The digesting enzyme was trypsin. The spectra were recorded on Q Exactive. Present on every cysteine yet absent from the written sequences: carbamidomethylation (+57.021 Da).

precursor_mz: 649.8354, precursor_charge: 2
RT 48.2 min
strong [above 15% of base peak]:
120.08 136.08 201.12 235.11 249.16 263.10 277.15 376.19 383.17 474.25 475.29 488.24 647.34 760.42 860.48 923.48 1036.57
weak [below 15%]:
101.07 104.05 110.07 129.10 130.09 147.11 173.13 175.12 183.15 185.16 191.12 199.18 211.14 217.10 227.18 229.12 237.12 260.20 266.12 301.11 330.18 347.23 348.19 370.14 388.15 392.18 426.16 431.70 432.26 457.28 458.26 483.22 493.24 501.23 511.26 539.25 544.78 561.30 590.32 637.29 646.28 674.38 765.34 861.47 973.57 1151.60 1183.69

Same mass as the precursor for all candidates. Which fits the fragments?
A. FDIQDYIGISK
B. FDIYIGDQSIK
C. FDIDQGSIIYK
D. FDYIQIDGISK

Select B (FDIYIGDQSIK). The counts of b and y ions that match are 7 for A, 13 for B, 6 for C and 8 for D.

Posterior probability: 0.99
Matched peaks: 147.11 (y1); 260.20 (y2); 347.23 (y3); 475.29 (y4); 590.32 (y5); 647.34 (y6); 760.42 (y7); 923.48 (y8); 1036.57 (y9); 1151.60 (y10); 263.10 (b2); 376.19 (b3); 539.25 (b4); 129.10 (y1-H2O); 130.09 (y1-NH3); 457.28 (y4-H2O); 458.26 (y4-NH3); 235.11 (a2); 348.19 (a3); 511.26 (a4); 173.13 (int. SI-CO); 201.12 (int. SI); 229.12 (int. DI); 249.16 (int. IY-CO); 277.15 (int. IY); 301.11 (int. GDQ); 388.15 (int. GDQS); 392.18 (int. DIY); 101.07 (imm. Q); 120.08 (imm. F); 136.08 (imm. Y)